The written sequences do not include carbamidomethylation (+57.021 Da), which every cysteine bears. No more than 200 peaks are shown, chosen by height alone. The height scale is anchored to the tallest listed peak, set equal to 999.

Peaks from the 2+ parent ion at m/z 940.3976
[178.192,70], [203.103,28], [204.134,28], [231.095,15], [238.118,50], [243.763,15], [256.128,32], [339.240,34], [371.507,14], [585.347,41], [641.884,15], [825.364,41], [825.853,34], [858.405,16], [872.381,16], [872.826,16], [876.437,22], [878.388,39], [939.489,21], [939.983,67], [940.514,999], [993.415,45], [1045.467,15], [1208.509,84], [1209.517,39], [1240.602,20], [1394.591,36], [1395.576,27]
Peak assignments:
y2 204.13
y9 878.39
y10 993.42
y12 1208.51
y13 1394.59
y16^2+ 825.36
b2 231.10
a2 203.10
internal-PSA-18 238.12
internal-PSA 256.13
y12 isotope 1209.52
Ranked matches:
  TEPSAWSQDTGDANTN[Deamidated]GK (medium)
  TEPSAWSQDTGDAN[Deamidated]TNGK (very low)

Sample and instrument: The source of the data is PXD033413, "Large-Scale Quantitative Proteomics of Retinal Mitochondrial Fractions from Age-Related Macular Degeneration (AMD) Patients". Organism: Homo sapiens. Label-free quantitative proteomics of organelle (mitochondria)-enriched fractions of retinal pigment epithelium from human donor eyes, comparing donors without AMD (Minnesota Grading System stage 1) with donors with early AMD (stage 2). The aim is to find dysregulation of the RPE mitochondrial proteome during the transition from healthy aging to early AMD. Recorded for this sample: material: retinal pigment epithelium, organelle-enriched fraction; clinical group: no AMD (Minnesota Grading System stage 1). The protease used was trypsin. MS used: Orbitrap Fusion Lumos.